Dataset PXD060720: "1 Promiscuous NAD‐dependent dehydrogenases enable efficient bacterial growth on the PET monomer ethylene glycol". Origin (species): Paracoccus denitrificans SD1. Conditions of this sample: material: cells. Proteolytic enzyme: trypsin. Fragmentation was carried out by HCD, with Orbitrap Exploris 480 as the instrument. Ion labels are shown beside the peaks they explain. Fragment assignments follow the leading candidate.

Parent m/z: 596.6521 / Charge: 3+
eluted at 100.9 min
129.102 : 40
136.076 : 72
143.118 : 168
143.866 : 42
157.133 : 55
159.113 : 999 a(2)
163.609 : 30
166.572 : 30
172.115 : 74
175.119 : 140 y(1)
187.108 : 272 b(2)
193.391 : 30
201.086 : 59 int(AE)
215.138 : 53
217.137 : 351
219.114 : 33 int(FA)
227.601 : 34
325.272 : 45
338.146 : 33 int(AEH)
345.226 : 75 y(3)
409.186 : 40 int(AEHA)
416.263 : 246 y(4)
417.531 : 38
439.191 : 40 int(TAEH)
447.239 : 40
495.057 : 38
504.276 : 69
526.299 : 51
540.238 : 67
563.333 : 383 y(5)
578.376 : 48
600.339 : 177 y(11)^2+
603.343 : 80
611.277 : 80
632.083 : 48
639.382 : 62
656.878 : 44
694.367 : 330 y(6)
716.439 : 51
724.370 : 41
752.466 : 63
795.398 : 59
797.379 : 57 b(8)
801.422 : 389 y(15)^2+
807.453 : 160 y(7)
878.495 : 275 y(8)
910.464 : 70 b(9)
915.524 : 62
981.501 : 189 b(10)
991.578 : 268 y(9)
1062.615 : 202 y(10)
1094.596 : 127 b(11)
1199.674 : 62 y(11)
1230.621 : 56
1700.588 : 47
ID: SVTTAEHAIALMFAVAR - near certain
Formula: C79H130N22O23S
Share of listed intensity explained: 69%
Bonds covered: 11 of 16
Source protein: D-3-phosphoglycerate dehydrogenase (Pden_0814, A1B082)
Protein's organism: Paracoccus denitrificans
Termini: one end was not made by the enzyme